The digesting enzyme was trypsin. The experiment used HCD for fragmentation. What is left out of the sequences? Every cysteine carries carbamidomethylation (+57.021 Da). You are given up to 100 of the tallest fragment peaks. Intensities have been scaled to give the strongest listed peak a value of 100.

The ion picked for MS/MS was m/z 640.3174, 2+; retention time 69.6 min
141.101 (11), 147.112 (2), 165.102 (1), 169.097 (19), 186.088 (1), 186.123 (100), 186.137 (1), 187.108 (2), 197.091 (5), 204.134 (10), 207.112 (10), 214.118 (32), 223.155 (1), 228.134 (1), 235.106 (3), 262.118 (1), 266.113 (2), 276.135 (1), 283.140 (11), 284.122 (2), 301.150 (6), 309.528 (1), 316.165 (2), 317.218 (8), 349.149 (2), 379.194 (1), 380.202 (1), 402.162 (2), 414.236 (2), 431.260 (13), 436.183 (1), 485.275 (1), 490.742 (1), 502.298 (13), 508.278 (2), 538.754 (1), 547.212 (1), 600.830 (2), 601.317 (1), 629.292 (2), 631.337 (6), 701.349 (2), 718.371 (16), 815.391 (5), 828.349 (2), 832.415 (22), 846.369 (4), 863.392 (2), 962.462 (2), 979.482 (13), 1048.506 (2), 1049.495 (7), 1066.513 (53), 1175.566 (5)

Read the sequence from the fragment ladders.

Taking the precursor at m/z 640.3174 with its charge of 2+, we get a neutral mass of 1278.620 Da.

With water plus a proton (19.018) as the starting point, the y ladder from the C-terminus reads:
y1 147.112: +128.094 = K
y2 204.134: +57.022 = G
y3 317.218: +113.084 = L/I
y4 431.260: +114.042 = N
y5 502.298: +71.038 = A
y6 631.337: +129.039 = E
y7 718.371: +87.034 = S
y8 832.415: +114.044 = N
y9 979.482: +147.067 = F
y10 1066.513: +87.031 = S
The whole peptide (MH+) lies 213.11 above the last y ion, matching a gap that could be G + R, or N + V

For the b series, read from the N-terminus and start from a proton (1.007):
b2 214.118: +213.111 = a gap that could be G + R, or N + V
b3 301.150: +87.032 = S

So far the sequence reads <gap 213.111>SFNSEANLGK, with masses in place of the unread parts. L stands for leucine or isoleucine, which have the same mass.

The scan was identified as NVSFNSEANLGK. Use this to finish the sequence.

213.111 = NV (calculated 213.111)
Peptide mass: 1278.620 Da (calculated).

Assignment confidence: confident, 99%
Peak assignments: y1 147.112; AN internal 186.088; a2 186.123; y2-NH3 187.108; b2-NH3 197.091; y2 204.134; SF-CO internal 207.112; b2 214.118; NL internal 228.134; SF internal 235.106; FN internal 262.118; b3-H2O 283.140; b3-NH3 284.122; b3 301.150; y3 317.218; SFN internal 349.149; NSEA internal 402.162; y4-NH3 414.236; y4 431.260; SFNS internal 436.183; y5-NH3 485.275; y5 502.298; y6 631.337; y7-NH3 701.349; y7 718.371; y8-NH3 815.391; y8 832.415; y9-NH3 962.462; y9 979.482; y10-H2O 1048.506; y10-NH3 1049.495; y10 1066.513